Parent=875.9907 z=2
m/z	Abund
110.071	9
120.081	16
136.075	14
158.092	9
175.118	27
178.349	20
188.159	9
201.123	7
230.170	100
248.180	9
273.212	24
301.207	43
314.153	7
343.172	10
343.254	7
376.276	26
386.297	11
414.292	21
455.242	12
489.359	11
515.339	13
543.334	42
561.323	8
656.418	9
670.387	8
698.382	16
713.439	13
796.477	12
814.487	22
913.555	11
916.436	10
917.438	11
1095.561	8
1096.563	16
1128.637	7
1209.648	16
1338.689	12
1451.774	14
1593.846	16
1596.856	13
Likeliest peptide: (tmt)-ALELGTVMTVFNAR - 99%
Mods: a TMT 6/10/11-plex tag on the N-terminus
Chemical formula: C75[13C]4H132N19[15N]O22S
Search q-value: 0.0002
Protein: 1-phosphatidylinositol 4,5-bisphosphate phosphodiesterase gamma-2 (Plcg2, Q8CIH5)
Protein positions: 21-34
Order not fixed by the main ion series: M8-A13
Labelled peaks:
175.118,y1 +R
1095.561,y10
301.207,b1 +(tmt)-A
414.292,b2 +L
543.334,b3 +E
656.418,b4 +L
713.439,b5 +G
814.487,b6 +T
913.555,b7 +V
158.092,y1-NH3
343.172,y3-NH3
796.477,b6-H2O
273.212,a1
386.297,a2
515.339,a3
201.123,internal TV
120.081,immonium F
230.170,intact tag

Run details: The study's record names Homo sapiens and Mus musculus. The protease here was trypsin. Fragment spectra were generated by HCD and measured on LTQ Orbitrap.